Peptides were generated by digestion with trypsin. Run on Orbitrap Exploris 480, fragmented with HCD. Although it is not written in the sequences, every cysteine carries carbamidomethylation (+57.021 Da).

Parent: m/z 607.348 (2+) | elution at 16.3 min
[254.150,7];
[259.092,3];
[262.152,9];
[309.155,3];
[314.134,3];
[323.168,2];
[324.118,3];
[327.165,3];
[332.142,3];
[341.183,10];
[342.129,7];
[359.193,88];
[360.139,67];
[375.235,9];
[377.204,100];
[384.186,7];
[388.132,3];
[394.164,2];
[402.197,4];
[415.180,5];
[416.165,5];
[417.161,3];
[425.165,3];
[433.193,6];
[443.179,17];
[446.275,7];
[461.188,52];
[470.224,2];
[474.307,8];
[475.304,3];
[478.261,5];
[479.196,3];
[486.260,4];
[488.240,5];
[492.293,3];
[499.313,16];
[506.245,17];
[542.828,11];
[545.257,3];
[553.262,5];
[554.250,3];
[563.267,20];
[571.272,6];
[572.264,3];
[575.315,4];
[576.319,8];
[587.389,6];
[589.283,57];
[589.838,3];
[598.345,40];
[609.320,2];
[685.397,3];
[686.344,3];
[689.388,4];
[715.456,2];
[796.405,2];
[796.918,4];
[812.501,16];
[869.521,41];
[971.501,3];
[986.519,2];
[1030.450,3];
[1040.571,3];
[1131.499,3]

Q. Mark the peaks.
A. 262.152 y2, 327.165 b3-H2O, 375.235 y3, 384.186 b4-H2O, 402.197 b4, 474.307 y4, 499.313 y9²⁺, 542.828 y10²⁺, 587.389 y5, 598.345 precursor-H2O²⁺, 812.501 y7, 869.521 y8

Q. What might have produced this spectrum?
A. {"ESKGPQIVLSR": "almost certain"}